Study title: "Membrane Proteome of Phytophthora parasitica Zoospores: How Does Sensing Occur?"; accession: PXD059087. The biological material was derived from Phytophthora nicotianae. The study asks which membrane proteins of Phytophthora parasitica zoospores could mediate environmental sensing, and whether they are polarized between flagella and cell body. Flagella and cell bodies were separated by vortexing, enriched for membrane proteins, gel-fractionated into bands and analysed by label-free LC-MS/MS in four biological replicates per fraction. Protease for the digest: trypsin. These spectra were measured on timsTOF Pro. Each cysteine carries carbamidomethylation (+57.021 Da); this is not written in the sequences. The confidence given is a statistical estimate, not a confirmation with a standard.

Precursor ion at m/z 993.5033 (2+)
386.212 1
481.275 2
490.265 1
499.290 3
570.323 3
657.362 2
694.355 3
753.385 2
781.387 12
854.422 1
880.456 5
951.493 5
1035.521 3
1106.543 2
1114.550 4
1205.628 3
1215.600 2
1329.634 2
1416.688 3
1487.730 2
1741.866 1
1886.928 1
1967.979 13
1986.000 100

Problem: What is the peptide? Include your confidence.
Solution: VQASIASNTYAVSGFNQTK
Match confidence: 99%
Not ruled out: none

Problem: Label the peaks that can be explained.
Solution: y4 at 490.265, y6 +GF at 694.355, y7 +S at 781.387, y8 +V at 880.456, y9 +A at 951.493, y10 +Y at 1114.550, y11 +T at 1215.600, y12 +N at 1329.634, y13 +S at 1416.688, y14 +A at 1487.730, y18 at 1886.928, b5 at 499.290, b6 +A at 570.323, b7 +S at 657.362, b10 +NTY at 1035.521, b11 +A at 1106.543, b12 +V at 1205.628, y17-NH3 at 1741.866, b5-H2O at 481.275, b8-H2O at 753.385, b9-H2O at 854.422, p at 1986.000

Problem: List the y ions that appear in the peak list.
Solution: y4, y6, y7, y8, y9, y10, y11, y12, y13, y14 and y18.